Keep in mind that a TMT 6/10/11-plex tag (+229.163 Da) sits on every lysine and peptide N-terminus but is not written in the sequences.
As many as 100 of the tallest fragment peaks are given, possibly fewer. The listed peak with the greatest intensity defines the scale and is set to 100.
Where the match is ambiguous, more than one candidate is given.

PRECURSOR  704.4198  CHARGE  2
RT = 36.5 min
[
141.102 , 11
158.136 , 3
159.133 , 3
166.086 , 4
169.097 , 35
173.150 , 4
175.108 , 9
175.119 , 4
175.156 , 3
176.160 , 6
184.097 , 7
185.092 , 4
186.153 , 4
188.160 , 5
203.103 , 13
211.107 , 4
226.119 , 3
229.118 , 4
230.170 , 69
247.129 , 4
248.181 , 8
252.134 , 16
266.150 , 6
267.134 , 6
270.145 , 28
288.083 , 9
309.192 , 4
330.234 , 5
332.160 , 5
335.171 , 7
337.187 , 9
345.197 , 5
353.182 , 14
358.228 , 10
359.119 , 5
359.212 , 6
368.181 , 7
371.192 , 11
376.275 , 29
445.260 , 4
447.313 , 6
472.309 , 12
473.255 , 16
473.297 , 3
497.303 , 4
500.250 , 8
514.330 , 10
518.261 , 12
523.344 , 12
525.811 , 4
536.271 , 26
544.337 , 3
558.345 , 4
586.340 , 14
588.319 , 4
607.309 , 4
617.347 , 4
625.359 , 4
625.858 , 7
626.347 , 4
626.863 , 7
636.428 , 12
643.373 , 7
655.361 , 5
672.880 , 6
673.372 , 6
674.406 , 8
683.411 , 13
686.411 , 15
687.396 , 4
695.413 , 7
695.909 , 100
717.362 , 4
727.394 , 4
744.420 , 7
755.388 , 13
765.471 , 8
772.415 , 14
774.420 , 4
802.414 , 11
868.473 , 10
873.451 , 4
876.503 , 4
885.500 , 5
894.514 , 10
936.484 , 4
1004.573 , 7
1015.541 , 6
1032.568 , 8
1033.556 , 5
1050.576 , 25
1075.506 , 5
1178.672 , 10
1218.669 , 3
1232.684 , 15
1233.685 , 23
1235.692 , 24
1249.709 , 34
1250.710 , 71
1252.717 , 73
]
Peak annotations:
m/z 230.170: intact tag
m/z 330.234: a1
m/z 358.228: b1
m/z 376.275: y1
m/z 497.303: b2-NH3
m/z 514.330: b2
m/z 523.344: y2
m/z 525.811: y6++
m/z 625.359: b3-H2O
m/z 626.347: b3-NH3
m/z 636.428: y3
m/z 643.373: b3
m/z 695.413: precursor-H2O++
m/z 695.909: precursor-NH3++
m/z 744.420: a4
m/z 755.388: b4-NH3
m/z 765.471: y4
m/z 772.415: b4
m/z 868.473: b5-NH3
m/z 876.503: y5-H2O
m/z 885.500: b5
m/z 894.514: y5
m/z 1004.573: a6
m/z 1015.541: b6-NH3
m/z 1032.568: b6
First choice: QREELFK
Confidence in the match: 99%
Mods: only the fixed ones
Chemical formula: C58[13C]8H108N14[15N]2O17
Calculated mass: 1406.8287 Da
Protein match: COP9 signalosome complex subunit 8 (CSN8, Q7KTH8)
Residues: 102-108
Taxon: Drosophila melanogaster
Observed mass: 1406.825 Da

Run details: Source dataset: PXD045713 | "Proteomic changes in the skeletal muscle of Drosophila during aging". The sample comes from Drosophila melanogaster. Experimental condition: run type: fraction series; strain: w1118; material: thorax (skeletal muscle), male; mixed conditions: age 1 week and 8 weeks; fraction: 15. Proteolysis: trypsin. Mass spectrometer Orbitrap Fusion, fragmentation HCD.